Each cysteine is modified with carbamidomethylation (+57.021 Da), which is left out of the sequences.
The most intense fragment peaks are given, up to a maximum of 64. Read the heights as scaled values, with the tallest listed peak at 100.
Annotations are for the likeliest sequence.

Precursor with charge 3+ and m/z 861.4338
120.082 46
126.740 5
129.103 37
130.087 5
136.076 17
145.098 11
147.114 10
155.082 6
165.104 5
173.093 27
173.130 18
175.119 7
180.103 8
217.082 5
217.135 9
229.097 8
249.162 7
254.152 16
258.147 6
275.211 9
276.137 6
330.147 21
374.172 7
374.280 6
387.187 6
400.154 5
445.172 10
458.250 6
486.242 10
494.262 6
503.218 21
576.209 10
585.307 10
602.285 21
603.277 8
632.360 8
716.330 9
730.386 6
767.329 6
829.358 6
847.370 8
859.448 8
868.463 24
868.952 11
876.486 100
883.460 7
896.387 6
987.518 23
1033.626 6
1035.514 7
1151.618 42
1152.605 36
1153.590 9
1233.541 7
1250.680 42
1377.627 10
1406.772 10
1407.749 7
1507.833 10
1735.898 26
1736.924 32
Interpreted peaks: 147.114 [y1 +K], 275.211 [y2 +K], 374.280 [y3 +V], 632.360 [y5 +EE], 876.486 [y7 +PF], 1151.618 [y9 +FQ], 1250.680 [y10 +V], 1406.772 [y12 +GV], 1507.833 [y13 +T], 1735.898 [y15 +PM], 868.463 [y15^2], 173.093 [b2 +AT], 387.187 [b4 +VD], 602.285 [b6 +TN], 716.330 [b7 +N], 847.370 [b8 +M], 1233.541 [b12], 129.103 [y1-H2O], 130.087 [y1-NH3], 859.448 [y7-NH3], 987.518 [y8-NH3], 494.262 [y8-NH3^2], 155.082 [b2-H2O], 254.152 [b3-H2O], 829.358 [b8-H2O], 145.098 [a2], 217.082 [DT internal], 229.097 [NN internal], 258.147 [TGV internal], 276.137 [FQ internal], 374.172 [PFE internal], 445.172 [DTNN internal], 486.242 [PMTGV internal], 503.218 [PFEE internal], 585.307 [PMTGVV internal], 730.386 [PFEEVK internal], 120.082 [Imm-F]
Interpretation: ATVDTNNMPMTGVVFQPFEEVKK, 99%
Modified residues: none; Theoretical neutral mass: 2581.2556 Da; Precursor error: +9.3 ppm; Share of listed intensity explained: 70%; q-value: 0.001; Observed mass: 2581.280 Da; Residues the ladder does not order: A1-T2, V3-D4, T5-N6, P9-M10, F15-Q16, P17-F18

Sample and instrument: Sampled organism(s): Arabidopsis thaliana. Digestion was done with trypsin. Source instrument: Q Exactive.